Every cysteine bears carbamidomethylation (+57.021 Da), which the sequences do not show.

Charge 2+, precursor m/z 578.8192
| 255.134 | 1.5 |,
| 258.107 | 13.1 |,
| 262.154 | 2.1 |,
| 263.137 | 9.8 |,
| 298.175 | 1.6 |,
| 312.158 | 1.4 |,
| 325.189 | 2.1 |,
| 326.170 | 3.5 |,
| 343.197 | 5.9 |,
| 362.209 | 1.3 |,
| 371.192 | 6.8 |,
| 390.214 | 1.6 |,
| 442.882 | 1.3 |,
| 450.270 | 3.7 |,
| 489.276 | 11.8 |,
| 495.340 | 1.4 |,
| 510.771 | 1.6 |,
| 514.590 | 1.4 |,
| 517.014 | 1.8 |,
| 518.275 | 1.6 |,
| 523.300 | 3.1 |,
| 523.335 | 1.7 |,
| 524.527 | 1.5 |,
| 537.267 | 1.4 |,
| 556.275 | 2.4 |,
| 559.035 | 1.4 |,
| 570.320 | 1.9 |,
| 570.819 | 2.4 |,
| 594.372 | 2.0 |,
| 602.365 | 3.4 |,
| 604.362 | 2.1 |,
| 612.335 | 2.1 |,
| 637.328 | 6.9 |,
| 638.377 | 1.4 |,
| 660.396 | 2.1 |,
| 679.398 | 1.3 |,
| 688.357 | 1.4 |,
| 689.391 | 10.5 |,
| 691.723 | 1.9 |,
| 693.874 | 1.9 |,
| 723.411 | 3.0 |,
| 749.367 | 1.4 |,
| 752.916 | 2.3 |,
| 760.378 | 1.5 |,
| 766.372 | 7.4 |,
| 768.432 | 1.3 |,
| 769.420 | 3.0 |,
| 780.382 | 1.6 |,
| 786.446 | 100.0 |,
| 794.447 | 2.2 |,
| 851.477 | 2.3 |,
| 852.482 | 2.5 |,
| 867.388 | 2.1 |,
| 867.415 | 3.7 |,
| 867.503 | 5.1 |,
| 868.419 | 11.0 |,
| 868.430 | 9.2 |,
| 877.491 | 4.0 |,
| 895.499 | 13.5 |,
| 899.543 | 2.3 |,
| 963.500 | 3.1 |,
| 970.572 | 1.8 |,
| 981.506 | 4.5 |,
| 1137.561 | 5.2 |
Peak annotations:
489.276 y5
602.365 y6 +I
689.391 y7 +S
786.446 y8 +P
899.543 y9 +L
450.270 y9^2
970.572 y10 +A
258.107 b3 +GEA
371.192 b4 +L
768.432 y8-18
769.420 y8-17
537.267 b6-18
343.197 a4
298.175 LPS internal
Ranking:
1) GEALPSIGSVAR (0.99)
Modified residues: none; Elemental formula: C49H85N15O17; Monoisotopic mass: 1155.6248 Da; Backbone bonds with an ion: 6 of 11; Organism: Caulobacter vibrioides; Observed mass: 1155.624 Da

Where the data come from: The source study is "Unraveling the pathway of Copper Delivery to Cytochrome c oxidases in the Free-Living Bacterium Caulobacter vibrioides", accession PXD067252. Sample origin: Caulobacter vibrioides NA1000. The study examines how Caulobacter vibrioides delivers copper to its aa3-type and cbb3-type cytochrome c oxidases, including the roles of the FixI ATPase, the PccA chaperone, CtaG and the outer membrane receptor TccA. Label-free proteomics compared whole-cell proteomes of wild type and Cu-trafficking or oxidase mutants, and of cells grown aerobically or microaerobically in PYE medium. Enzymatic digestion was performed using trypsin. MS instrument: timsTOF Pro.